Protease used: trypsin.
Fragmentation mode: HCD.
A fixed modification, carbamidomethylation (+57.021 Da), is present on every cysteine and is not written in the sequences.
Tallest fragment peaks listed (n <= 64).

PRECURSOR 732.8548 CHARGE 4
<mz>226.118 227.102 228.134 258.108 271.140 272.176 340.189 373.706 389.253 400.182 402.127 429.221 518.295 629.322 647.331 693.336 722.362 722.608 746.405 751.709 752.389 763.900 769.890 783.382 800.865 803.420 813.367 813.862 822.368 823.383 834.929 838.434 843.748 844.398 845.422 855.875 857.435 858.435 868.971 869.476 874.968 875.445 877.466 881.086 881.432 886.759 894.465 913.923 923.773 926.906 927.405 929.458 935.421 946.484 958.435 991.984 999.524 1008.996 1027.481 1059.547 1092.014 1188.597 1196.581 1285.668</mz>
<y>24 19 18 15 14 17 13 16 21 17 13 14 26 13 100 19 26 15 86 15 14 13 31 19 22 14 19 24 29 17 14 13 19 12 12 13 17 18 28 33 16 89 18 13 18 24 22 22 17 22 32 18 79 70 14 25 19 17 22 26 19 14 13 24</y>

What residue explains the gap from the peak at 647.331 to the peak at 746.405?
The residue matching the gap of 99.074 is valine (V), residue mass 99.068.

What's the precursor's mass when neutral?
Neutral mass = 4 × (m/z − 1.00728) = 2927.390 Da.

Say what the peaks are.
[(389.253, "y3"), (518.295, "y4"), (647.331, "y5"), (746.405, "y6"), (373.706, "y6^2"), (875.445, "y7"), (946.484, "y8"), (1188.597, "y10"), (1285.668, "y11"), (429.221, "y11^3"), (845.422, "y14^2"), (1008.996, "y17^2"), (751.709, "y19^3"), (843.748, "y21^3"), (886.759, "y22^3"), (929.458, "y23^3"), (271.140, "b2"), (400.182, "b3"), (813.367, "b6"), (822.368, "b13^2"), (935.421, "b15^2"), (1027.481, "b17^2"), (1092.014, "b18^2"), (629.322, "y5-18"), (857.435, "y7-18"), (858.435, "y7-17"), (813.862, "b13-17^2"), (926.906, "b15-17^2"), (227.102, "internal-PE"), (258.108, "internal-QE"), (340.189, "internal-PEL"), (927.405, "b15-17^2 isotope")]

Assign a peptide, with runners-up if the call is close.
  (carb)-VQEFEHVNGRWSMPELAEVEENKK: 99%

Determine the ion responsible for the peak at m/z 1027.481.
The annotation at m/z 1027.481 is b17^2, which stands for the first 17 residues (VQEFEHVNGRWSMPELA), charge 2+.

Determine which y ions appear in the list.
y3, y4, y5, y6, y7, y8, y10, y11, y14, y17, y19, y21, y22 and y23.